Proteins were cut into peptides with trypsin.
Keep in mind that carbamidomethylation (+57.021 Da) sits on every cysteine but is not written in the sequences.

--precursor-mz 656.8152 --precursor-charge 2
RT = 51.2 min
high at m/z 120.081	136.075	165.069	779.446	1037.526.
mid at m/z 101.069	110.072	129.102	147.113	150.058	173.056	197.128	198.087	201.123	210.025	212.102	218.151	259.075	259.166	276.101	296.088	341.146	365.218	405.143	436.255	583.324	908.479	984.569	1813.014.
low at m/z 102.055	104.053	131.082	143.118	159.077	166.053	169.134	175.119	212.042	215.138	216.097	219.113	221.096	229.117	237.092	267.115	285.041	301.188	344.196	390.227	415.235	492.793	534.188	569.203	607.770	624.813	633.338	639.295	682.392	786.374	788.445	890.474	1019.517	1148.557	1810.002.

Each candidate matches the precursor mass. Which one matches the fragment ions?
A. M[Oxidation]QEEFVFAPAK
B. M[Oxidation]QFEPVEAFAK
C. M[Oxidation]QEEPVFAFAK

C, sequence M[Oxidation]QEEPVFAFAK. Count the b and y ions that match: 9 for A, 7 for B and 13 for C.

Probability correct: 99%
Peak identities: y1+ (147.113); y2+ (218.151); y3+ (365.218); y4+ (436.255); y5+ (583.324); y6+ (682.392); y7+ (779.446); y7++ (390.227); y8+ (908.479); y9+ (1037.526); b2+ (276.101); b3+ (405.143); b4+ (534.188); y1-H2O+ (129.102); y2-NH3+ (201.123); y8-H2O+ (890.474); y9-H2O+ (1019.517); y10-NH3+ (1148.557); b2-CH4SO+ (212.102); b2-NH3+ (259.075); b3-CH4SO+ (341.146); precursor-CH4SO++ (624.813); internal PV-CO (169.134); internal PV (197.128); internal FA (219.113); internal PVF (344.196); internal PVFA (415.235); internal PVFAFA (633.338); imm. E (102.055); imm. M (104.053); imm. F (120.081)